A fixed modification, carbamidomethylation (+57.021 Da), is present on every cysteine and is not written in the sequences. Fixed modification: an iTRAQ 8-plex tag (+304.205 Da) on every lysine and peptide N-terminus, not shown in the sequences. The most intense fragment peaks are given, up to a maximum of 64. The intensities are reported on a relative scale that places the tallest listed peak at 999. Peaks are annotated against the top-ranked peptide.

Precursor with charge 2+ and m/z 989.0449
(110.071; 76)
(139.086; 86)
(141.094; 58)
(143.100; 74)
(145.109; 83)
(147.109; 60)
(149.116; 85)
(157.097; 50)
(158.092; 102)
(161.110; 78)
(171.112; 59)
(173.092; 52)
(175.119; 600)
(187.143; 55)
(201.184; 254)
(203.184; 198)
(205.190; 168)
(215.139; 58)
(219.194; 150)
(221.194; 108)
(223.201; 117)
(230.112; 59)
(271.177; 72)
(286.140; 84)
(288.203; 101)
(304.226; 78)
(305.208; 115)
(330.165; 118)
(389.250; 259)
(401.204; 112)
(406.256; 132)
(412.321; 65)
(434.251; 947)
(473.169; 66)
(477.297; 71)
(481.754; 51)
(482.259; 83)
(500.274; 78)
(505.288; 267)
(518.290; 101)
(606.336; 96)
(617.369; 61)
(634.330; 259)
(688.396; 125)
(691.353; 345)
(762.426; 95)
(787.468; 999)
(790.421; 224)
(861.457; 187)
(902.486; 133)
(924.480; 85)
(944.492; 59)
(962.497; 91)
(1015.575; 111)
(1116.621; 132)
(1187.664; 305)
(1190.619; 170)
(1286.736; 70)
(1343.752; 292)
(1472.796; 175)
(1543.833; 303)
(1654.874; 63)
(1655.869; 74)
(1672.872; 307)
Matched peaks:
175.12 → y1 +R
288.20 → y2 +L
389.25 → y3 +T
518.29 → y4 +E
617.37 → y5 +V
688.40 → y6 +A
787.47 → y7 +V
902.49 → y8 +D
1015.58 → y9 +I
1116.62 → y10 +T
1187.66 → y11 +A
1286.74 → y12 +V
1343.75 → y13 +G
1472.80 → y14 +E
1543.83 → y15 +A
434.25 → b1 +E
505.29 → b2 +A
634.33 → b3 +E
691.35 → b4 +G
790.42 → b5 +V
861.46 → b6 +A
962.50 → b7 +T
1190.62 → b9 +ID
158.09 → y1-17
271.18 → y2-17
500.27 → y4-18
944.49 → b7-18
406.26 → a1
477.30 → a2
606.34 → a3
762.43 → a5
157.10 → int. GV
171.11 → int. VA
173.09 → int. AT
187.14 → int. TI-28
215.14 → int. TI
286.14 → int. EGV
330.17 → int. TID
401.20 → int. ATID
Top hit: EAEGVATIDVAVETLR, very high, 99%
Mods: only the fixed ones
Calculated monoisotopic mass: 1976.0733 Da
Intensity explained: 74%
Backbone bonds with an ion: 15 of 15
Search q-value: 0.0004
Source protein: Uncharacterized protein (PTTT1_LOCUS47237, A0A8J9TLQ0)
Protein positions: 223-238
Neutral mass: 1976.075 Da

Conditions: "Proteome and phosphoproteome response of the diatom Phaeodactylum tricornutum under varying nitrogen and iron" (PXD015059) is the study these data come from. Species sampled: Phaeodactylum tricornutum. Sample conditions: material: cells. Proteolysis was carried out with trypsin. Acquisition instrument: LTQ Orbitrap Velos.